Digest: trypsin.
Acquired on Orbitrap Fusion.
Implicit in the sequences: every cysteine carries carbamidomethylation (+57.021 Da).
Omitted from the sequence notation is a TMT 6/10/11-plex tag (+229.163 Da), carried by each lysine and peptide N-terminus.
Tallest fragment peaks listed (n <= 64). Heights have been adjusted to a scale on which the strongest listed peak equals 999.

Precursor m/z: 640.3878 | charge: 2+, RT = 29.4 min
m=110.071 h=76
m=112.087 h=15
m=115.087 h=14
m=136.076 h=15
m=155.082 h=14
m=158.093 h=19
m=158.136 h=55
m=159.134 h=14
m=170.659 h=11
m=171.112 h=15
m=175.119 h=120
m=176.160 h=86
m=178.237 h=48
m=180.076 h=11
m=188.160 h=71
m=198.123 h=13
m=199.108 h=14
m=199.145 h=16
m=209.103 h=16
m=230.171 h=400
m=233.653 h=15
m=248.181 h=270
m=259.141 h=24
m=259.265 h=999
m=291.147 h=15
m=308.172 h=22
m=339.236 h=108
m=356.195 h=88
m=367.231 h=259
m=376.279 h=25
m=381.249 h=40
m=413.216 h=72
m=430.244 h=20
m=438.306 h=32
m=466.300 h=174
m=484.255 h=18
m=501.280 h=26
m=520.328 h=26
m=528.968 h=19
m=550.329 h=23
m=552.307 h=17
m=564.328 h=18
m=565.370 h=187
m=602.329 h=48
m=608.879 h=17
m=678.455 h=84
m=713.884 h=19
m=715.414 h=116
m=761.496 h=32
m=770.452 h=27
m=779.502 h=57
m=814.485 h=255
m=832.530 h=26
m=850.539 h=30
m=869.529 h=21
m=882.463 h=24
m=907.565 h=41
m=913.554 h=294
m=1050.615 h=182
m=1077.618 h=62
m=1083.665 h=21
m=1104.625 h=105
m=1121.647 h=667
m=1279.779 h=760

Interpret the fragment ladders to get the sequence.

Precursor (2+) at m/z 640.3878: neutral mass 1278.761 Da.

y ladder (C-terminus first), start = water + proton (19.018):
y1 175.119: +156.101 = R
y? 430.244: +255.125 = an unassigned stretch
y? 501.280: +71.036 = A
y? 602.329: +101.049 = T
y? 715.414: +113.085 = L/I
y? 814.485: +99.071 = V
y? 913.554: +99.069 = V
The whole peptide (MH+) lies 366.21 above the last y ion, matching H with the terminal +229.16

b ions, from the N-terminus, starting at a proton (1.007):
b1 367.231: +366.224 = H with the terminal +229.16
b2 466.300: +99.069 = V
b3 565.370: +99.070 = V
b4 678.455: +113.085 = L/I
b5 779.502: +101.047 = T
b6 850.539: +71.037 = A
b7 907.565: +57.026 = G
From the last b ion up to MH+ less water: 354.19 = an unassigned stretch

b 907.565 plus y 175.119 differs from the neutral mass plus two protons by 198.09 = perhaps P + T (order unknown)

Reading, N- to C-terminus: HVVLTAG[198.09]R (unresolved stretches are given as masses). Any L could be I.

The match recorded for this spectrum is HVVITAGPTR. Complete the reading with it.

Gap 198.09 -> PT (198.100)
Total: 1278.761 Da calculated, 1278.761 Da from the precursor.

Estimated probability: 99%
Matched peaks:
y1	175.119
y4	430.244
y5	501.280
y6	602.329
y7	715.414
y8	814.485
y9	913.554
b1	367.231
b2	466.300
b3	565.370
b4	678.455
b5	779.502
b6	850.539
b7	907.565
y1-NH3	158.093
y2-NH3	259.141
y3-NH3	356.195
y4-NH3	413.216
y5-NH3	484.255
b5-H2O	761.496
b5-H2O++	381.249
b6-H2O	832.530
a1	339.236
a2	438.306
parent	1279.779
immonium H	110.071
immonium R-NH3	112.087
cleaved tag	230.171